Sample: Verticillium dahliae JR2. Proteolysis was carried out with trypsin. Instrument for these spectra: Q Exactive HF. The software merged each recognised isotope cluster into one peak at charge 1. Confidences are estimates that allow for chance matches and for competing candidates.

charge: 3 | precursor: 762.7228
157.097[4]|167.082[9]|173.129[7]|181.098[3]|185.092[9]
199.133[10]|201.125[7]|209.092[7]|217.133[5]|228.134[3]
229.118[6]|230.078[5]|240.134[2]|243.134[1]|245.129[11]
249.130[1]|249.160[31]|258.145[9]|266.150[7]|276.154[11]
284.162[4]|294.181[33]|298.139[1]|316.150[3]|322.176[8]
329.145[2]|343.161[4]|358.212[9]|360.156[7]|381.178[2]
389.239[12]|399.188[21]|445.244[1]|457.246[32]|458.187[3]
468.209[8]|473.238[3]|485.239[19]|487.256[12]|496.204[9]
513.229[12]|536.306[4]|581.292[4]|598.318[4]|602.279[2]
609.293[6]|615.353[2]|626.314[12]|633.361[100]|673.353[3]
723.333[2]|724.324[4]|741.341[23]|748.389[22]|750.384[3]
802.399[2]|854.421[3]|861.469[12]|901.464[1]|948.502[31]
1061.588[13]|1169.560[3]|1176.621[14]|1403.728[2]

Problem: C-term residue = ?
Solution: Lysine (K).

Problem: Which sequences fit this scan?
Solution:
* [-17.0265]-QPLYPSVDNLDLSIDPFLEK: 99%

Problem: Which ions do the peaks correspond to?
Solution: 157.097 int. PS-CO, 167.082 int. PS-H2O, 173.129 int. LS-CO, 181.098 a2, 185.092 int. PS, 201.125 int. LS, 209.092 b2, 217.133 int. PF-CO, 228.134 int. NL, 229.118 int. LD, 230.078 int. DN, 243.134 int. LE, 245.129 int. PF, 258.145 y2-H2O, 266.150 int. PSV-H2O, 276.154 y2, 284.162 int. PSV, 294.181 a3, 298.139 int. DLS-H2O, 316.150 int. DLS, 322.176 b3, 329.145 int. VDN, 343.161 int. DNL, 358.212 int. PFL, 360.156 int. DPF, 389.239 y3, 399.188 int. PSVD, 457.246 a4, 458.187 int. DNLD, 468.209 b4-NH3, 473.238 int. IDPF, 485.239 b4, 487.256 int. PFLE, 513.229 int. PSVDN, 536.306 y4, 615.353 y5-H2O, 626.314 int. PSVDNL, 633.361 y5, 748.389 y6, 750.384 b7-H2O, 861.469 y7, 901.464 y16^2, 948.502 y8, 1061.588 y9, 1176.621 y10

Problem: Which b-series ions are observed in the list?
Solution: b2, b3 and b4.

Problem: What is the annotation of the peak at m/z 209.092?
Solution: The m/z 209.092 peak is b2, meaning the first 2 residues (QP), charge 1+.